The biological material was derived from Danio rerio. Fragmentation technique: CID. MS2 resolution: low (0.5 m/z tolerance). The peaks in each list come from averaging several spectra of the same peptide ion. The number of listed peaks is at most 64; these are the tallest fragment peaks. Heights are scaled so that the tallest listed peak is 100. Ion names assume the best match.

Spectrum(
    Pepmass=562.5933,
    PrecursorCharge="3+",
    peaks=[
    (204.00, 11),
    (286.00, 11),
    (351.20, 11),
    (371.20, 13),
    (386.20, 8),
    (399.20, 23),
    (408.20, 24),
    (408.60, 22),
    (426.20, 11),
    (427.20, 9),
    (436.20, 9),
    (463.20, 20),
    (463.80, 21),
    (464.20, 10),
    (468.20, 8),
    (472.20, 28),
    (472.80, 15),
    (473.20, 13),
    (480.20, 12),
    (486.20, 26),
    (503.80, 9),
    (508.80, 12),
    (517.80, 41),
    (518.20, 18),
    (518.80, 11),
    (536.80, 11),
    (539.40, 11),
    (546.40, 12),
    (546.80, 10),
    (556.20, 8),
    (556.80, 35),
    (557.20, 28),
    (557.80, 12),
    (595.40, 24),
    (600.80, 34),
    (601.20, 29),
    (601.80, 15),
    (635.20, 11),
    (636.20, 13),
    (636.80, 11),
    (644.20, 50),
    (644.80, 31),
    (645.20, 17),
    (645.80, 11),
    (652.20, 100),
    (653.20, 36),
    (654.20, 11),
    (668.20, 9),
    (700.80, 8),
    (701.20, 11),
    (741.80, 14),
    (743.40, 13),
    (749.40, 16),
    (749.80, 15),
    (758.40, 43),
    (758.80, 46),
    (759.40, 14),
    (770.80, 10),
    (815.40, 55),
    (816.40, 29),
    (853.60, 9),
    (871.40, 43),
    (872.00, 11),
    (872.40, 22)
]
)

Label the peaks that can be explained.
204.00 y2 +GK
351.20 y3 +F
480.20 y4 +E
652.20 y6 +GD
815.40 y7 +Y
472.20 y8^2+ +Q
536.80 y9^2+ +E
600.80 y11^2+ +AG
644.20 y12^2+ +S
700.80 y13^2+ +L
758.80 y14^2+ +D
286.00 b3 +AVD
399.20 b4 +L
486.20 b5 +S
557.20 b6 +A
743.40 b8 +GE
871.40 b9 +Q
436.20 b9^2+
517.80 b10^2+ +Y
546.40 b11^2+ +G
668.20 b13^2+ +DE
741.80 b14^2+ +F
556.20 y10-H2O^2+
468.20 b5-H2O
463.20 y4-NH3 or y8-H2O^2+
635.20 y6-NH3 or y12-H2O^2+
556.80 prec-H2O^3+
653.20 y6 M+1
816.40 y7 M+1

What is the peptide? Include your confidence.
AVDLSAGEQYGDEFGK
Posterior probability: 99%

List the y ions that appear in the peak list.
y2, y3, y4, y6, y7, y8, y9, y11, y12, y13 and y14.

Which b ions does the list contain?
b3, b4, b5, b6, b8, b9, b10, b11, b13 and b14.